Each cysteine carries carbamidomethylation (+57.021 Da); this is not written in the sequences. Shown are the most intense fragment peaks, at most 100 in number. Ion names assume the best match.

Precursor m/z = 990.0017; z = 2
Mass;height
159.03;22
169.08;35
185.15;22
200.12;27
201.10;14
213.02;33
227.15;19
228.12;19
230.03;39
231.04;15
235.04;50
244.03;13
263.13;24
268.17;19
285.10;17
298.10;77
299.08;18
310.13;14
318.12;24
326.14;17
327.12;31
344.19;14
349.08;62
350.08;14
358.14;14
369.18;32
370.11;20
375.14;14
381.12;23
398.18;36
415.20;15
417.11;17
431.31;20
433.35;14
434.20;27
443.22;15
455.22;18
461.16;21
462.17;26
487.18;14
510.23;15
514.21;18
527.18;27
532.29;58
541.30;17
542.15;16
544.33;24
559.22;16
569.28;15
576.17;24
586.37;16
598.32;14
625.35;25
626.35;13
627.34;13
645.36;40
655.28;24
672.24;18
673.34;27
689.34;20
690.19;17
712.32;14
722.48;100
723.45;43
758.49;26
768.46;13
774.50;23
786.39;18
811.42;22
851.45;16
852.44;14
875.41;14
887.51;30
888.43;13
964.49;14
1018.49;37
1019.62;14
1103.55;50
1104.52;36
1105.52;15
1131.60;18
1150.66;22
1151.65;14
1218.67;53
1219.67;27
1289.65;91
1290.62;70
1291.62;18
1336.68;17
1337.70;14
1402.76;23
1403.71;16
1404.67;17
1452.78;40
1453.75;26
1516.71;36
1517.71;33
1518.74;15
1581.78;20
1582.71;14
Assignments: {"268.17": "y2", "369.18": "y3", "532.29": "y4", "645.36": "y5", "758.49": "y6", "887.51": "y7", "1018.49": "y8", "1131.60": "y9", "1218.67": "y10", "1289.65": "y11", "1452.78": "y12", "1581.78": "y13", "875.41": "y15^2", "230.03": "b2", "327.12": "b3", "398.18": "b4", "527.18": "b5", "213.02": "b2-NH3", "310.13": "b3-NH3", "381.12": "b4-NH3", "672.24": "b6-H2O", "510.23": "b5-NH3 or y8^2", "888.43": "y7 isotope", "1019.62": "y8 isotope", "1219.67": "y10 isotope", "1290.62": "y11 isotope", "1453.75": "y12 isotope", "1582.71": "y13 isotope"}
Top candidate: DNPAEYASLMEILYTLK[Label:13C(6)15N(2)] (99%)
Theoretical neutral mass: 1977.9849 Da
Precursor mass error: +2.0 ppm
Intensity explained: 35%
Neutral mass: 1977.989 Da

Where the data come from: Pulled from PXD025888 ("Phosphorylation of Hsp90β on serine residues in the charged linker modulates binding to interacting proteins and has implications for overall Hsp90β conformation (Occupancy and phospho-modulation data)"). Taxon: Homo sapiens. Source instrument: Orbitrap Fusion. Fragment m/z values are accurate only to about 0.5.